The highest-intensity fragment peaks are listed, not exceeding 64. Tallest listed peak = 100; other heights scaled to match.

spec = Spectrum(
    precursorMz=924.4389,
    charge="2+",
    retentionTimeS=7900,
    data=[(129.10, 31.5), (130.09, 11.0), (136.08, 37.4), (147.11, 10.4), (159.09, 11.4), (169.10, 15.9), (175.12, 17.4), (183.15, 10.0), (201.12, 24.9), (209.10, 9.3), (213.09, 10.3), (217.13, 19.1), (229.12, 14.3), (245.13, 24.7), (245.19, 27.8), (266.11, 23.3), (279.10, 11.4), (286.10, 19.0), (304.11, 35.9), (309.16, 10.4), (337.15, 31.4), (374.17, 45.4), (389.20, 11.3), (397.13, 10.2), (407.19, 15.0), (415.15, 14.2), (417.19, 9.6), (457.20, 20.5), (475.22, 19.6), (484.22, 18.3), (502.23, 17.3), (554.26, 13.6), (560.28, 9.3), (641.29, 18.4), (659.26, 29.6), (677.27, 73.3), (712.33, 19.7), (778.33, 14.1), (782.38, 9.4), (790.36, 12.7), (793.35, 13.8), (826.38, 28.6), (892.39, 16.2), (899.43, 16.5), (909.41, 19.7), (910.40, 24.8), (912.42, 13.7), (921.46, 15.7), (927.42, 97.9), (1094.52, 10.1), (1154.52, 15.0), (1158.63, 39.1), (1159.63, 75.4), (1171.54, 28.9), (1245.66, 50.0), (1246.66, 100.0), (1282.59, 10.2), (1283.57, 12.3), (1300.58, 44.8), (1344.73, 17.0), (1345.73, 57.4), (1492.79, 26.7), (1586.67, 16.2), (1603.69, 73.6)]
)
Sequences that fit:
1) KYDFSANTPFETSDIL: confident
Mods: none
Elemental formula: C84H122N18O29
Mass error: +0.4 ppm
Explained intensity: 46%
Cleavages seen: 9 of 15
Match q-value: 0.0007
Observed mass: 1846.863 Da
Residues the ladder does not order: K1-D3, P9-F10, T12-D14
Peak identities:
mz,ion
136.08,imm Y
245.19,y2
286.10,internal TSD-H2O
304.11,internal TSD
374.17,internal PFE
407.19,b3
475.22,internal TPFE
554.26,b4
641.29,b5
677.27,internal PFETSD
712.33,b6
793.35,b14-H2O++
826.38,b7
899.43,a8
909.41,b8-H2O
910.40,b8-NH3
921.46,y8
927.42,b8
1154.52,b10-NH3
1171.54,b10
1282.59,b11-H2O
1283.57,b11-NH3
1300.58,b11
1586.67,b14-NH3
1603.69,b14

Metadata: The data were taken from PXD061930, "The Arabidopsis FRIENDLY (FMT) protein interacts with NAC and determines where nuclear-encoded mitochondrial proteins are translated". Derived from Arabidopsis thaliana. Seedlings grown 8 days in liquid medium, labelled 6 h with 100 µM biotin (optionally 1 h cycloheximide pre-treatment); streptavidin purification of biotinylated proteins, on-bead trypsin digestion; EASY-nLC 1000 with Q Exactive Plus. Sample conditions: material: seedlings; time: 8 days growth, 6 h biotin labelling; medium: liquid medium; extract: streptavidin-purified biotinylated proteins, on-bead trypsin digest. Protease: trypsin. Mass spectrometer: Q Exactive Plus.